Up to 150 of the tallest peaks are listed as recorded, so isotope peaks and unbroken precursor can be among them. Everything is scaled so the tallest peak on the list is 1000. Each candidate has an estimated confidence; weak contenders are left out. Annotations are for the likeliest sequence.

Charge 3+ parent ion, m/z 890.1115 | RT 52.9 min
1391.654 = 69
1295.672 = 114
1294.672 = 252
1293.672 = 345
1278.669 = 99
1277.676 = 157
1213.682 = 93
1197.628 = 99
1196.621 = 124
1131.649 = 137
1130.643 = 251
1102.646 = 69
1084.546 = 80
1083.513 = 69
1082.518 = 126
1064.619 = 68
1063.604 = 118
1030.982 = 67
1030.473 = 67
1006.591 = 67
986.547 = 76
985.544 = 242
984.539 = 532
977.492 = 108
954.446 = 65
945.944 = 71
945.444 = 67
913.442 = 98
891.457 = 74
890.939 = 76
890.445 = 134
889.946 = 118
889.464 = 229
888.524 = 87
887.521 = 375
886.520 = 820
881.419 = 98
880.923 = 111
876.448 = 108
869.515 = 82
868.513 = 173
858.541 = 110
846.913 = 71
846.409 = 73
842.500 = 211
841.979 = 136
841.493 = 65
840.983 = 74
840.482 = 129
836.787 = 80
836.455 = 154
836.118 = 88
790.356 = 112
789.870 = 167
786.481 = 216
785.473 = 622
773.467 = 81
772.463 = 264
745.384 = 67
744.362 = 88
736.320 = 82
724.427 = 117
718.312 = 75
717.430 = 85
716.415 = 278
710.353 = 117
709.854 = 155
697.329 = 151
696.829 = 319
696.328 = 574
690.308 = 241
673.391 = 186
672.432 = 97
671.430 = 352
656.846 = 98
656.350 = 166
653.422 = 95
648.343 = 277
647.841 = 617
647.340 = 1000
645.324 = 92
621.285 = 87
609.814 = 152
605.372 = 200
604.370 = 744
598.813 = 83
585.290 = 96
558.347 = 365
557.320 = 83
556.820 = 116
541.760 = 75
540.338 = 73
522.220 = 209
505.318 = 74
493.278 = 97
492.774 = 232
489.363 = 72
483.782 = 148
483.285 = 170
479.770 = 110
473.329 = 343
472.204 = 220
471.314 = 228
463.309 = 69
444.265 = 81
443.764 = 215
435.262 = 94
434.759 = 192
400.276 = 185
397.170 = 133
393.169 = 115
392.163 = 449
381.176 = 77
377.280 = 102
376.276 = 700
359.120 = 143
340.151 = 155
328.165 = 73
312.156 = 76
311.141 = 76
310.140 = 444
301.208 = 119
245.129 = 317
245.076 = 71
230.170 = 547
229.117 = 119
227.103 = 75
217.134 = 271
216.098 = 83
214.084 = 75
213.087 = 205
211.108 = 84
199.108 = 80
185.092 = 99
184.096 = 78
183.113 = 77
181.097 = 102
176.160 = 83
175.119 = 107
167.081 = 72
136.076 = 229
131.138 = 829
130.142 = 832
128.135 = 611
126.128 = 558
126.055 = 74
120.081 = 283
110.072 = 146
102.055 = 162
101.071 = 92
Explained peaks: y10-H3PO4(2+) (647.340); tag reporter (130.142); tag reporter (131.138); b7 (886.520); y3 (604.370); y1 (376.276); b6 (785.473); y10-H3PO4(2+) iso1 (647.841); tag reporter (128.135); y10(2+) (696.328); tag reporter (126.128); cleaved tag (230.170); y7-H3PO4 (984.539); int(PFM[Oxidation]) (392.163); int(PPD) (310.140); b7 iso1 (887.521); b4 (558.347); b5 (671.430); y10-H3PO4 (1293.672); y10(2+) iso1 (696.829); int(PF) (245.129); imm F (120.081); y10-H3PO4(2+) iso2 (648.343); int(PF-CO) (217.134); y5-H3PO4 (772.463); y10-H3PO4 iso1 (1294.672); b9 (1130.643); y7-H3PO4 iso1 (985.544); y7-H3PO4(2+) (492.774); b3 (471.314); b6 iso1 (786.481); int(PPDPD) (522.220); int(PD) (213.087); y3 iso1 (605.372); y4-H3PO4 (673.391); b2 (400.276); b7-H2O (868.513); b10 (1277.676); y10(2+) iso2 (697.329); b9 iso1 (1131.649); y7 (1082.518); y9-H3PO4 (1196.621); b1 (301.208); int(PFM[Oxidation]) iso1 (393.169); y10-H3PO4 iso2 (1295.672); y1 iso1 (377.280); int(TP-H2O) (181.097); b10 iso1 (1278.669); y9-H3PO4 iso1 (1197.628); int(PD-CO) (185.092); b5 iso1 (672.432); y7-H3PO4(2+) iso1 (493.278); b5-H2O (653.422); b10-CH4SO (1213.682); b7 iso2 (888.524); int(PPDPDV) (621.285); y9-H3PO4(2+) (598.813); int(NT) (216.098); b7-H2O iso1 (869.515); y5-H3PO4 iso1 (773.467); int(TP) (199.108); y7-H3PO4 iso2 (986.547); int(PPD) iso1 (311.141); int(PDV) (312.156); y7(2+) (541.760); b4-H2O (540.338); a9 (1102.646); y10 (1391.654); y7 iso1 (1083.513)
Proposed peptide: [TMT6plex]-AVASLNTPFM[Oxidation]PPDPDVS[Phospho]PMK[TMT6plex]
Estimated confidence: 99%
Next best: none found
Modifications: a TMT 6/10/11-plex tag on the N-terminus, oxidation on M10, phosphorylation on S17 and a TMT 6/10/11-plex tag on K20; Formula: C110[13C]8H189N24[15N]2O37PS2; Monoisotopic mass: 2667.3095 Da; Mass error: +1.2 ppm; Matched intensity: 67%; Bond coverage: 12 of 19; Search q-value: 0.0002; From protein: Bifunctional epoxide hydrolase 2 (Ephx2, P34914); Residues: 352-371; Species: Mus musculus; Measured neutral mass: 2667.313 Da; Order taken from the database: P8-F9, P11-D13, P14-S17, P18-M19

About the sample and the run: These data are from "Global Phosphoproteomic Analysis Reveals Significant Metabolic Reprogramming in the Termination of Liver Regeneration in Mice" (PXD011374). The sample comes from Mus musculus. Experimental condition: material: liver; extract: phosphopeptides (IMAC enrichment). For digestion, trypsin was used. Recorded with HCD fragmentation (instrument: Q Exactive Plus).